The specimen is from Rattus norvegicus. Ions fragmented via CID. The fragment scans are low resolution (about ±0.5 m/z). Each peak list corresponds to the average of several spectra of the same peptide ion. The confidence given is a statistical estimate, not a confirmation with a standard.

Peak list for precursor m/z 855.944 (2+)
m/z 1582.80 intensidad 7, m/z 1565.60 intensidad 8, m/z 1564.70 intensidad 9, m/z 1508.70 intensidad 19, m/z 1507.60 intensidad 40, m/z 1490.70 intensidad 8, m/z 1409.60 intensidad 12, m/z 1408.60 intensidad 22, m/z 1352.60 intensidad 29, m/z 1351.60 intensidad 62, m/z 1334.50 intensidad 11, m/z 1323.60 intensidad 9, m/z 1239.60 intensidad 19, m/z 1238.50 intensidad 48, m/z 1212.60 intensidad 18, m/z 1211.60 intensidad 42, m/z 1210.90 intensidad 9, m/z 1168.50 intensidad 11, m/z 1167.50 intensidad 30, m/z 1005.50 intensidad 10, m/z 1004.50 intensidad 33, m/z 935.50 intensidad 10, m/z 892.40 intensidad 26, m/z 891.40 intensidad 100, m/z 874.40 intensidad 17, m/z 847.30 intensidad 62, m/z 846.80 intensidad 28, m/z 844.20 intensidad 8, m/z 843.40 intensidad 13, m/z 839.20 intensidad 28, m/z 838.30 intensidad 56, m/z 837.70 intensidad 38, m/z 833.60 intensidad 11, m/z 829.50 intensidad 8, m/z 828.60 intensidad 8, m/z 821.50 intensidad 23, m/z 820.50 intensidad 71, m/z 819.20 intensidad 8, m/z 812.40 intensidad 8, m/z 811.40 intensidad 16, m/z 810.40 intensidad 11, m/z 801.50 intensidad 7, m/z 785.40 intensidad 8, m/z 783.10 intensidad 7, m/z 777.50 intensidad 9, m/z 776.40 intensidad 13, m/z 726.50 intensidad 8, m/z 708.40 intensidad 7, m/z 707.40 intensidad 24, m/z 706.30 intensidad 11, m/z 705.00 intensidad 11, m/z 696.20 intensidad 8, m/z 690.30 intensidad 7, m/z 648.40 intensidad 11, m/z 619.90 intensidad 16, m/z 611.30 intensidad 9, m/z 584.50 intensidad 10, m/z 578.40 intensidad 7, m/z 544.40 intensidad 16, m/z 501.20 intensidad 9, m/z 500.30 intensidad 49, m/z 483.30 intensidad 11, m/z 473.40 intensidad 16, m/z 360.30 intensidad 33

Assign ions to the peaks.
mz,ion
360.30,y4
473.40,y5 +I
544.40,y6 +A
707.40,y7 +Y
820.50,y8 +I
935.50,y9 +D
1211.60,y11 +YL
500.30,b4
776.40,b6 +YL
891.40,b7 +D
1004.50,b8 +I
1167.50,b9 +Y
584.50,b9(2+)
1238.50,b10 +A
619.90,b10(2+)
1351.60,b11 +I
1408.60,b12 +G
705.00,b12(2+)
1507.60,b13 +V
1564.70,b14 +G
783.10,b14(2+)
690.30,y7-NH3
483.30,b4-NH3
874.40,b7-NH3
1490.70,b13-NH3
1323.60,a11
847.30,parent-H2O(2+)
501.20,b4+i
708.40,y7+i
777.50,b6+i
821.50,y8+i
892.40,b7+i
1005.50,b8+i
1168.50,b9+i
1212.60,y11+i
1239.60,b10+i
1352.60,b11+i
1409.60,b12+i
1508.70,b13+i
1565.60,b14+i

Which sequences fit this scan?
1) NRNDYLDIYAIGVGK (confidence 99%)

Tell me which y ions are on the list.
y4, y5, y6, y7, y8, y9 and y11.

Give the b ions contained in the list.
b4, b6, b7, b8, b9, b10, b11, b12, b13 and b14.

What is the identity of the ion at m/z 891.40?
The signal at m/z 891.40 corresponds to b7, namely the first 7 residues (NRNDYLD), charge 1+.